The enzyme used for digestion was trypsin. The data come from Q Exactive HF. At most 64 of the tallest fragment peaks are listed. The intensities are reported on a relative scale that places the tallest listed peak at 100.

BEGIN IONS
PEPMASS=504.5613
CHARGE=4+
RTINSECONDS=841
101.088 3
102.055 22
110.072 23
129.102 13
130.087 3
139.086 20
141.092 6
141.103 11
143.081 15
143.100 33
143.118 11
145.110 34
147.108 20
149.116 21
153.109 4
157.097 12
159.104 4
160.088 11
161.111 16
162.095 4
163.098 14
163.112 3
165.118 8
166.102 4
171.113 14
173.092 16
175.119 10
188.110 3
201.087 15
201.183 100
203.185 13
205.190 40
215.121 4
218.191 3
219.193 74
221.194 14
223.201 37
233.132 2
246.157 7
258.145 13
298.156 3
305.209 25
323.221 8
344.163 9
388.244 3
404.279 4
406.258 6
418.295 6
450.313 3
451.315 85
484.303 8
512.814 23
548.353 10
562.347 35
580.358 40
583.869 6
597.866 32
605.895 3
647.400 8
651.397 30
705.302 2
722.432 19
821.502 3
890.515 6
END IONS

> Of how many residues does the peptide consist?
Length: 11 residues.

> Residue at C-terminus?
K = lysine.

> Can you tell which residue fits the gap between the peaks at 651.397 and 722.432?
Delta = 71.035; match: alanine (A) (residue mass 71.037).

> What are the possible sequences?
(+304.21)-TK(+304.21)EGVAVAAEK(+304.21)
Match confidence: high, 99%
Alternatives: n/a

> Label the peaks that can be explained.
451.315 → y1
580.358 → y2
562.347 → b5^2
597.866 → b6^2
651.397 → y3
305.209 → tag ion
512.814 → b4^2
102.055 → Imm-E
722.432 → y4
647.400 → b7^2
484.303 → b3^2
406.258 → b1
821.502 → y5

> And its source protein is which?
Beta-synuclein (A0A3Q1EPJ9), residues 64 to 74; it is shared, with other genes numbering 1.

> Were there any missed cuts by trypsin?
1 (after K2).